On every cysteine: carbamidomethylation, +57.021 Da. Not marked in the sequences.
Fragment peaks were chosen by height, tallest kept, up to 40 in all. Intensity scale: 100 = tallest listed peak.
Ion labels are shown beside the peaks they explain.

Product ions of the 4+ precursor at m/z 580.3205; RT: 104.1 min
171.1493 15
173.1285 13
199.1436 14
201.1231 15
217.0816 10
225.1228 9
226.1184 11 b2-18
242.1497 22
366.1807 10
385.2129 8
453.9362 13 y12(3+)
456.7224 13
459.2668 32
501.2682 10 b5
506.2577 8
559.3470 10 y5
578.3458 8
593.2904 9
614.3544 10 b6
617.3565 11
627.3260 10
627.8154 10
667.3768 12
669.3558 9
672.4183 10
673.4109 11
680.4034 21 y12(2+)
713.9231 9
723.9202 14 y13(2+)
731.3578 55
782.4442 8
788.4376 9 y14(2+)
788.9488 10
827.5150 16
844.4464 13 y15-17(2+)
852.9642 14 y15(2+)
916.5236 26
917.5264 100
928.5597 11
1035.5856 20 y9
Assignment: DKGISIEESPVKPEHLAELVK
Estimated confidence: 90%
Elemental formula: C103H172N26O34 | Monoisotopic mass: 2317.2529 Da | Matched intensity: 23% | Cleavages seen: 7 of 20 | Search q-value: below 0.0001 | From protein: Aspartyl/glutamyl-tRNA(Asn/Gln) amidotransferase subunit B (gatB, O66766) | Position in protein: 357-377 | Order not fixed by the main ion series: D1-S5, P10-K12, P13-L16, A17-K21

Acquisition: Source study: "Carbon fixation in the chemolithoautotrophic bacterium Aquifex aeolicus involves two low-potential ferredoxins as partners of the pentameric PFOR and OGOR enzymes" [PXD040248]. The sample was prepared from Aquifex aeolicus. Conditions of this sample: strain: VF5; material: cells; medium: SME mineral medium with H2/CO2 and thiosulfate; time: late exponential phase; extract: soluble fraction. Proteins were cut into peptides with trypsin. Tandem mass spectra were obtained on Q Exactive by means of HCD fragmentation.